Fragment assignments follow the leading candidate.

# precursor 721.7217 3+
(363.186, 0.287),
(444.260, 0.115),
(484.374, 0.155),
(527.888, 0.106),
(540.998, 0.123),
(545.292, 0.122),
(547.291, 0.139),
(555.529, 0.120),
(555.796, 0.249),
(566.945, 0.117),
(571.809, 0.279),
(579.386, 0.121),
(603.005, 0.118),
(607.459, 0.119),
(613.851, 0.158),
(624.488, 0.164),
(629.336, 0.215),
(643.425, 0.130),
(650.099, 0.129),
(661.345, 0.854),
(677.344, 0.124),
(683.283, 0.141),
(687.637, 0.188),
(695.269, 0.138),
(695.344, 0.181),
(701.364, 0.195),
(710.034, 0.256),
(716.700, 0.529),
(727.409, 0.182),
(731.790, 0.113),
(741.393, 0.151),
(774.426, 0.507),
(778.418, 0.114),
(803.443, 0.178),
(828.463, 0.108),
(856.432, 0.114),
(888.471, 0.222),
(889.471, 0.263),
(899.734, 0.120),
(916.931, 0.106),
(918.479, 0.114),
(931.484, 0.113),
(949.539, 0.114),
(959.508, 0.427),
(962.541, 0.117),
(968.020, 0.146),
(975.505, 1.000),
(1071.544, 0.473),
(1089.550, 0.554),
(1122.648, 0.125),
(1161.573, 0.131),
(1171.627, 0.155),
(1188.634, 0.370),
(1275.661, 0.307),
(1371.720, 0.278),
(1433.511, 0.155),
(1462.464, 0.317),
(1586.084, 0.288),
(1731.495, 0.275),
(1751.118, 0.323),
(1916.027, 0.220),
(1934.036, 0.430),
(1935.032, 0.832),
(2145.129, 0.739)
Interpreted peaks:
  363.186 y_3+
  661.345 y_6+
  774.426 y_7+
  888.471 y_8+
  975.505 y_9+
  1935.032 y_18+
  968.020 y_18++
  727.409 b_6+
  931.484 b_8+
  1089.550 b_10+
  545.292 b_10++
  1188.634 b_11+
  1275.661 b_12+
  695.344 b_13++
  959.508 y_18-NH3++
  1071.544 b_10-H2O+
  1171.627 b_11-NH3+
  629.336 b_12-H2O++
  1371.720 b_13-H2O+
Proposed sequence: DITLRQFGTGVSNLNAISEK
P(correct): 90%
Intensity explained: 46%
Bonds covered: 9 of 19
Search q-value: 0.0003
Order taken from the database: D1-I2, T3-Q6, F7-G8, T9-G10, N15-I17, S18-K20

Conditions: enzyme=trypsin. Acquisition was done on timsTOF Pro.